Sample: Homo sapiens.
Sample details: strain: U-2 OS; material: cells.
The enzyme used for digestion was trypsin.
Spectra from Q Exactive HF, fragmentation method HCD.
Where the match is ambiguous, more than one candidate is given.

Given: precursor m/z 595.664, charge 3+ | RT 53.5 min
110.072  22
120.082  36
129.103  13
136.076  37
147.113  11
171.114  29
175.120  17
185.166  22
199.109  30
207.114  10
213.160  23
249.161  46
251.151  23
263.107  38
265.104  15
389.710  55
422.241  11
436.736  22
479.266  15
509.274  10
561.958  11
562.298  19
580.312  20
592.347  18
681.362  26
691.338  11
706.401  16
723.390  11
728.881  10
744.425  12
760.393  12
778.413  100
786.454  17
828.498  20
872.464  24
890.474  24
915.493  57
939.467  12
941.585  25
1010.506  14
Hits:
1. IVHELNTTVPTASFAGK, 90%
Protein's organism: Homo sapiens | Measured neutral mass: 1783.970 Da | Residues whose order the peaks leave open: I1-V2, H3-E4, N6-V9, F14-G16
What each peak is: y1 at 147.113 | y4 at 422.241 | y5 at 509.274 | y6 at 580.312 | y7 at 681.362 | y8 at 778.413 | y8++ at 389.710 | b2 at 213.160 | b4 at 479.266 | b5 at 592.347 | y1-H2O at 129.103 | y6-H2O at 562.298 | b8-H2O at 890.474 | a2 at 185.166 | int. PT-CO at 171.114 | int. PT at 199.109 | imm H at 110.072 | imm F at 120.082